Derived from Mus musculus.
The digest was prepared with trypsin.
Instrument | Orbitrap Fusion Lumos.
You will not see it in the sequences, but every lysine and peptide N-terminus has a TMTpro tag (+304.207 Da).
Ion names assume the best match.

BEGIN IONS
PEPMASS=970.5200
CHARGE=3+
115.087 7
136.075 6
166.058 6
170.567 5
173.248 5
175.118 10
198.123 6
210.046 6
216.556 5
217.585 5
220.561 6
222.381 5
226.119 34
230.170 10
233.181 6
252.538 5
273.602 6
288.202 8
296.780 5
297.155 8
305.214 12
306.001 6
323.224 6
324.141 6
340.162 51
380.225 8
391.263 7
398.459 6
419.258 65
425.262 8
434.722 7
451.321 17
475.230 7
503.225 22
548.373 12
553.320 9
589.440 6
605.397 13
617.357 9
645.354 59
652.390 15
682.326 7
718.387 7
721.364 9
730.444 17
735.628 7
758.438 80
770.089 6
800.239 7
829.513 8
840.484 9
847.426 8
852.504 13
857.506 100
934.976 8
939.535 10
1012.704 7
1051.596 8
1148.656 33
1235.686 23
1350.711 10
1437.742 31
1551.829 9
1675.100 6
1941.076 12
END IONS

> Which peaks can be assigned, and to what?
175.118 [y1]; 288.202 [y2]; 425.262 [y3]; 553.320 [y4]; 652.390 [y5]; 852.504 [y7]; 1051.596 [y9]; 1148.656 [y10]; 1235.686 [y11]; 1350.711 [y12]; 1437.742 [y13]; 419.258 [b1]; 645.354 [b3]; 758.438 [b4]; 857.506 [b5]; 840.484 [b5-NH3]; 391.263 [a1]; 617.357 [a3]; 730.444 [a4]; 829.513 [a5]; 198.123 [internal PQ-CO]; 226.119 [internal PQ]; 297.155 [internal PAQ]; 340.162 [internal PQN]; 503.225 [internal PQNY]; 136.075 [Y immonium]; 305.214 [tag ion]

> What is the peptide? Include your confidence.
NPELVPQNYISDSPAQSIVQHLR (firm)

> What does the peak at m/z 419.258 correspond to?
You are looking at b1 at m/z 419.258, which corresponds to the first residue (N), charge 1+.

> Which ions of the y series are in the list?
y1, y2, y3, y4, y5, y7, y9, y10, y11, y12 and y13.